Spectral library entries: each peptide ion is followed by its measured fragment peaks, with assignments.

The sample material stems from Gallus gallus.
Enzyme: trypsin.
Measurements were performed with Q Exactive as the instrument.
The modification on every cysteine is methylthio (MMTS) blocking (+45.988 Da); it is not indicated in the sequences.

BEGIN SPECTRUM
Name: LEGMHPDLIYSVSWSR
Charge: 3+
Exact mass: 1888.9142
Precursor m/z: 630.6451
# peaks
102.055; I=12 = E immonium,
104.053; I=2 = M immonium,
107.038; I=2,
110.072; I=34 = H immonium,
112.088; I=3 = R-17 immonium,
116.069; I=2,
120.081; I=68,
130.077; I=9,
133.061; I=8,
136.076; I=100 = Y immonium,
143.098; I=3,
147.113; I=7,
159.102; I=19,
173.129; I=3,
175.116; I=22 = y1,
178.117; I=2,
183.149; I=14,
185.120; I=5,
187.101; I=8,
191.082; I=4,
197.119; I=4,
199.178; I=7,
207.113; I=2,
215.136; I=14 = a2,
223.107; I=5,
227.165; I=5,
231.096; I=2,
233.147; I=12,
235.120; I=4 = internal HP,
243.134; I=7 = b2,
245.124; I=9 = y2-17,
249.137; I=7,
251.110; I=8,
260.146; I=7,
262.152; I=29 = y2,
267.138; I=3,
274.118; I=3 = internal SW,
277.124; I=11,
283.144; I=4,
285.135; I=14,
293.113; I=3,
298.154; I=2,
302.671; I=67,
308.119; I=4,
316.669; I=14,
326.148; I=12,
330.192; I=3,
348.200; I=4,
376.207; I=7,
390.203; I=12,
404.183; I=52,
410.184; I=7,
422.194; I=28,
431.206; I=3 = y3-17,
433.214; I=5,
440.727; I=3,
448.230; I=11 = y3,
454.720; I=15,
489.758; I=5,
518.241; I=4 = y4-17,
535.262; I=48 = y4,
540.263; I=6 = a5,
554.257; I=32,
568.255; I=15 = b5,
632.332; I=12,
634.326; I=24 = y5,
651.280; I=5,
658.415; I=5,
669.285; I=33,
703.353; I=4 = y6-18,
721.363; I=49 = y6,
780.325; I=12,
816.352; I=32,
865.421; I=14 = a8,
884.426; I=40 = y7,
893.419; I=34 = b8,
908.439; I=11,
979.410; I=23,
996.531; I=10,
1006.502; I=24 = b9,
1090.445; I=4,
1108.461; I=15,
1238.574; I=5,
1255.528; I=16,
1322.678; I=13 = y11
END SPECTRUM
Match probability: 99%

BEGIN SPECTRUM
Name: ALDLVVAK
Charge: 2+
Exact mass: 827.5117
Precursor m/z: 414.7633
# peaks
102.054; I=2,
104.053; I=15,
110.086; I=14,
112.087; I=1,
116.071; I=4,
120.081; I=17,
122.008; I=2,
129.101; I=27 = y1-18,
130.084; I=16 = y1-17,
136.076; I=30,
141.102; I=7,
143.112; I=9,
147.111; I=38 = y1,
155.118; I=83,
157.134; I=74 = a2,
159.087; I=3,
161.092; I=2,
169.097; I=8,
171.113; I=6,
175.114; I=12,
177.102; I=2,
183.125; I=9,
185.130; I=19 = b2,
187.131; I=13,
189.072; I=8,
192.047; I=2,
197.128; I=1,
201.126; I=18 = y2-17,
203.122; I=49,
205.107; I=4,
211.130; I=4,
215.133; I=5,
218.149; I=39 = y2,
229.117; I=35,
231.116; I=4,
235.108; I=5,
244.166; I=9,
258.145; I=2,
260.197; I=3,
264.169; I=2,
268.166; I=3,
271.176; I=2,
276.049; I=2,
288.151; I=7,
294.058; I=2,
297.192; I=6,
300.159; I=8 = b3,
302.153; I=12,
312.227; I=2 = internal LVV,
315.203; I=100,
317.219; I=17 = y3,
328.187; I=32 = internal DLV,
342.203; I=3 = internal LDL,
428.289; I=13,
529.370; I=9 = y5,
598.392; I=32,
644.397; I=25 = y6,
729.433; I=14
END SPECTRUM
Match probability: 95%

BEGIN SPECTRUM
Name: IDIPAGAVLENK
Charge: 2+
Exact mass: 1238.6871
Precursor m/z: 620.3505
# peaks
102.053; I=3,
104.065; I=3,
110.073; I=11,
120.081; I=11,
122.008; I=1,
127.087; I=5,
129.100; I=22,
130.083; I=6,
136.076; I=9,
141.102; I=20 = internal PA-28,
143.119; I=2 = internal AV-28,
147.110; I=14 = y1,
155.084; I=12,
157.125; I=4,
159.108; I=8,
169.098; I=21 = internal PA,
171.113; I=2 = internal AV,
173.116; I=5,
175.119; I=8,
183.131; I=12,
187.124; I=8,
201.121; I=22 = a2,
205.097; I=1,
209.114; I=1,
211.139; I=6,
215.139; I=3,
217.106; I=5,
219.098; I=4,
221.084; I=2,
223.124; I=2,
226.122; I=19,
229.118; I=60 = b2,
235.093; I=2,
240.134; I=1,
244.122; I=6,
247.105; I=5,
249.127; I=3,
252.110; I=3,
254.150; I=2,
261.152; I=21 = y2,
267.114; I=2,
288.119; I=2,
294.182; I=1,
297.157; I=25 = internal PAGA,
314.206; I=2 = a3,
316.079; I=1,
319.141; I=2,
326.172; I=5 = internal DIP,
357.206; I=5,
368.229; I=7,
372.187; I=6 = y3-18,
384.180; I=3,
390.199; I=9 = y3,
396.224; I=26 = internal PAGAV,
425.681; I=2,
449.754; I=63 = y9(2+),
461.198; I=6,
470.263; I=2,
481.304; I=7,
493.270; I=4,
503.283; I=23 = y4,
506.293; I=3 = y10(2+),
509.309; I=14 = internal PAGAVL,
539.275; I=3,
552.249; I=4,
561.256; I=3,
564.316; I=6,
602.352; I=10 = y5,
610.356; I=2 = a7,
616.775; I=3,
638.352; I=13 = b7,
673.387; I=5 = y6,
730.410; I=35 = y7,
752.390; I=6,
770.403; I=3,
801.447; I=33 = y8,
817.440; I=3,
881.476; I=8 = y9-17,
898.499; I=100 = y9,
921.389; I=3,
949.467; I=2,
985.532; I=11,
1011.590; I=4 = y10,
1034.466; I=3,
1126.602; I=4 = y11
END SPECTRUM
Match probability: 99%

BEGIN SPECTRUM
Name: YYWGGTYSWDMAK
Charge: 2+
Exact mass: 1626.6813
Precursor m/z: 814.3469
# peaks
102.053; I=4,
104.053; I=3 = M immonium,
110.071; I=18,
120.081; I=30,
122.007; I=3,
129.097; I=26,
130.074; I=17,
132.081; I=7,
136.076; I=100 = Y immonium,
147.113; I=13 = y1,
159.092; I=72 = W immonium,
175.119; I=8,
183.123; I=8,
187.077; I=3,
191.092; I=8,
197.128; I=7,
201.105; I=6,
207.112; I=3,
211.132; I=6,
213.107; I=5,
215.137; I=17,
219.122; I=9,
221.128; I=3,
227.119; I=7,
229.117; I=2,
233.164; I=3,
235.108; I=3,
243.130; I=14,
249.136; I=4,
251.082; I=8,
253.093; I=17,
256.126; I=3,
261.151; I=8,
263.138; I=2,
268.164; I=6,
279.047; I=15,
284.129; I=7,
299.140; I=60 = a2,
301.125; I=5,
306.145; I=3,
322.152; I=5,
324.128; I=4,
327.133; I=10 = b2,
331.196; I=3,
373.212; I=7,
381.249; I=4,
413.179; I=3,
417.246; I=3,
434.222; I=7,
464.217; I=11 = y4,
468.286; I=4,
478.140; I=5,
490.216; I=5,
650.294; I=18 = y5,
673.329; I=27,
737.331; I=14 = y6,
772.390; I=8,
886.434; I=9,
952.441; I=9,
1034.505; I=10,
1058.449; I=8 = y9,
1078.519; I=6,
1096.491; I=5,
1115.478; I=39 = y10,
1162.550; I=14,
1301.555; I=20 = y11
END SPECTRUM
Match probability: 99%

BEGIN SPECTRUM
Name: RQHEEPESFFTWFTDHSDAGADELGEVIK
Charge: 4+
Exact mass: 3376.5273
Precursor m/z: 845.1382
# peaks
101.071; I=7 = Q immonium,
102.055; I=24 = E immonium,
110.072; I=27 = H immonium,
120.081; I=100 = F immonium,
129.095; I=26,
130.071; I=18,
136.076; I=13,
147.109; I=35,
159.087; I=43,
175.119; I=17,
183.136; I=15,
185.138; I=26,
187.092; I=9,
199.117; I=21,
201.121; I=8,
207.113; I=9,
213.159; I=8 = internal VI,
215.137; I=31 = internal EL-28,
217.106; I=10,
221.120; I=9,
225.113; I=9,
227.111; I=30,
230.077; I=14,
243.134; I=40 = internal EL,
245.093; I=12,
249.110; I=14,
260.181; I=31,
262.138; I=8,
276.137; I=20 = b4(2+),
288.133; I=8 = internal TW,
296.125; I=10 = internal PES-18,
314.134; I=21 = internal PES,
326.661; I=8,
328.150; I=7,
338.196; I=13,
340.659; I=38 = b5(2+),
343.162; I=14,
356.217; I=21,
359.266; I=8 = y3,
365.185; I=9,
389.184; I=33 = b6(2+),
391.236; I=12,
422.227; I=22 = b3,
439.708; I=12,
453.707; I=42 = b7(2+),
488.218; I=70 = b8-18(2+),
497.223; I=53 = b8(2+),
545.328; I=21 = y5,
547.753; I=15,
551.275; I=19 = b4,
556.760; I=23,
561.752; I=39 = b9-18(2+),
570.757; I=21 = b9(2+),
644.309; I=16,
652.318; I=18 = y13(2+),
658.397; I=12,
680.311; I=90 = b5,
685.810; I=24 = b11-18(2+),
694.812; I=10 = b11(2+),
701.429; I=22,
718.324; I=10,
720.848; I=10 = y14(2+),
727.326; I=11,
744.328; I=8,
778.357; I=12 = y15(2+),
790.428; I=26,
795.398; I=14,
807.421; I=13,
828.888; I=19 = y16(2+),
840.639; I=16 = parent-18(4+),
893.422; I=8 = y17-18(2+),
902.428; I=44 = y17(2+),
906.407; I=22 = b7,
925.448; I=20,
963.511; I=31,
975.423; I=19 = b8-18,
986.978; I=13,
993.433; I=17 = b8,
995.458; I=47 = y18(2+),
1024.516; I=41,
1030.548; I=17 = y10,
1036.975; I=11 = y19-18(2+),
1045.987; I=58 = y19(2+),
1067.553; I=15,
1071.529; I=14,
1073.491; I=8,
1101.572; I=14 = y11,
1104.544; I=7,
1119.522; I=44 = y20(2+),
1137.655; I=35,
1140.490; I=25 = b9,
1177.592; I=8,
1193.039; I=20 = y21(2+),
1216.581; I=14,
1234.628; I=60,
1236.553; I=19 = y22(2+),
1303.628; I=19 = y13,
1333.692; I=23,
1347.663; I=12,
1440.673; I=12 = y14
END SPECTRUM
Match probability: 99%